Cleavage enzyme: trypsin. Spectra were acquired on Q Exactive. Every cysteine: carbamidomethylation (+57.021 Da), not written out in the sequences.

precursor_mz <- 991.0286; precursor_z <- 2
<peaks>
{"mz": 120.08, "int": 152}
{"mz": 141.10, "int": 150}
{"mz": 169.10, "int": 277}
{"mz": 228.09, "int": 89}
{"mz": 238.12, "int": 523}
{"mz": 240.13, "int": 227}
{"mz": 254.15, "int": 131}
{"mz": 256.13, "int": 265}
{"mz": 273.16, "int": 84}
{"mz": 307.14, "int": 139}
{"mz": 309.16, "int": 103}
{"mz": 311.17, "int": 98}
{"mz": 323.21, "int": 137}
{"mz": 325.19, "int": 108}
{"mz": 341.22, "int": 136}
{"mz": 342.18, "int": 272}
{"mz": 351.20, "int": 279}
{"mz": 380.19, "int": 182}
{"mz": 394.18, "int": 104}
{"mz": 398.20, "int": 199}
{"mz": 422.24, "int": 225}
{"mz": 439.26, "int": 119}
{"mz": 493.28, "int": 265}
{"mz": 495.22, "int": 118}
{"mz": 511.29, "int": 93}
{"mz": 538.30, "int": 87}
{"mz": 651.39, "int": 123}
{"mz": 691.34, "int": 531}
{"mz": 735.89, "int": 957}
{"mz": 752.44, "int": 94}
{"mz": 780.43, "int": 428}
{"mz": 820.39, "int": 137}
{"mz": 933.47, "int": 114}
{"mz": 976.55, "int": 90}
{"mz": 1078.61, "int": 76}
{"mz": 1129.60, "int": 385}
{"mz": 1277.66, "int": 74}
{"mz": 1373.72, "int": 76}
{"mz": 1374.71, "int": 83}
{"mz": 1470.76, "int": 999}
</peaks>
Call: AAPASIPPFPVLEPVTSCK
Confidence in the match: firm, 99%
Modifications: only the fixed ones | Molecular formula: C91H145N21O26S | Theoretical neutral mass: 1980.0390 Da | Share of listed intensity explained: 76% | Cleavages seen: 12 of 18 | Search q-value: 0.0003 | Measured neutral mass: 1980.043 Da
Peak labels:
- 120.08: immonium F
- 141.10: internal-AP-CO
- 169.10: internal-AP
- 238.12: internal-PAS-H2O
- 240.13: b3
- 256.13: internal-PAS
- 307.14: y2
- 311.17: b4
- 342.18: internal-PPF
- 380.19: b5-H2O
- 394.18: y3
- 398.20: b5
- 439.26: internal-PVLE
- 493.28: b6-H2O
- 495.22: y4
- 511.29: b6
- 538.30: internal-PPFPV
- 651.39: internal-PPFPVL
- 691.34: y6
- 735.89: y13^2+
- 820.39: y7
- 933.47: y8
- 1129.60: y10
- 1373.72: y12
- 1470.76: y13